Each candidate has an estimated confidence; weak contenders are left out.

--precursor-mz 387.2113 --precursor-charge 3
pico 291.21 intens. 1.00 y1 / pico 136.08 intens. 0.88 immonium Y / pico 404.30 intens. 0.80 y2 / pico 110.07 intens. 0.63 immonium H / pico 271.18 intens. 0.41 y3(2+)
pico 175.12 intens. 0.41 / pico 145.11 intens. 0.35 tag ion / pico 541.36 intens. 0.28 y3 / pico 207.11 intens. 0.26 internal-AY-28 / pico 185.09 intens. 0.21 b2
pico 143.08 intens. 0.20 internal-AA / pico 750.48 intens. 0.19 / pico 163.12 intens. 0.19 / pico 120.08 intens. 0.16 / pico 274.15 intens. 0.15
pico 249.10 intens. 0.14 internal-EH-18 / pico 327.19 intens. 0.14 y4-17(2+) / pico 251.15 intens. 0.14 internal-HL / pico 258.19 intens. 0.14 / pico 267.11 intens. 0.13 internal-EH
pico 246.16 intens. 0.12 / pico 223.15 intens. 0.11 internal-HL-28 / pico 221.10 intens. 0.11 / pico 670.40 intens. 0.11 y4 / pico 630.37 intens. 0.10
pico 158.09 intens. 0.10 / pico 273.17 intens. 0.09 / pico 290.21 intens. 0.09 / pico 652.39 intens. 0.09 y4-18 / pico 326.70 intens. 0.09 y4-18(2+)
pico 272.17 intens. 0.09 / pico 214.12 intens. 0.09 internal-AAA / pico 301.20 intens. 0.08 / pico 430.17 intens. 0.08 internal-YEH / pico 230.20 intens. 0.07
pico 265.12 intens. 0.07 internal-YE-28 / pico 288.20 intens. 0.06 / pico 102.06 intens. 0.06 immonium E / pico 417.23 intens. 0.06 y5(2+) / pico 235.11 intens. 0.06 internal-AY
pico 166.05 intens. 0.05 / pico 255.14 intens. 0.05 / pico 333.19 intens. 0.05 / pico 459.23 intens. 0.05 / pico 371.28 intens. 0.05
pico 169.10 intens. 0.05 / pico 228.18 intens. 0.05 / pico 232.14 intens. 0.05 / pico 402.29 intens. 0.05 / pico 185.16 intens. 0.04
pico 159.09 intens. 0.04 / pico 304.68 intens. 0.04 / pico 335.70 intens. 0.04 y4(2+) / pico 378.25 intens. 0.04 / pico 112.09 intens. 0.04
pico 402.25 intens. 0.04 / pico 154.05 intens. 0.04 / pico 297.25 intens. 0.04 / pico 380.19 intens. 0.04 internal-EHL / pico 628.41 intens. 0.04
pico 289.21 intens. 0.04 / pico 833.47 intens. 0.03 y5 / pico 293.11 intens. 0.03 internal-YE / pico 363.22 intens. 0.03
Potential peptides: {"[Acetyl]-AAAAYEHLK[iTRAQ4plex]": "99%"}
Monoisotopic mass: 1158.6155 Da | Precursor error: -3.0 ppm | Intensity explained: 68% | Bonds covered: 6 of 8 | Protein: Phosphatidylinositol-3-phosphatase SAC1 (Sacm1l, Q9EP69) | Organism: Mus musculus | Observed mass: 1158.612 Da | Order not fixed by the main ion series: A1-A2

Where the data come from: Sample organism: Mus musculus. Proteolytic enzyme: trypsin. The peptides were measured on Q Exactive.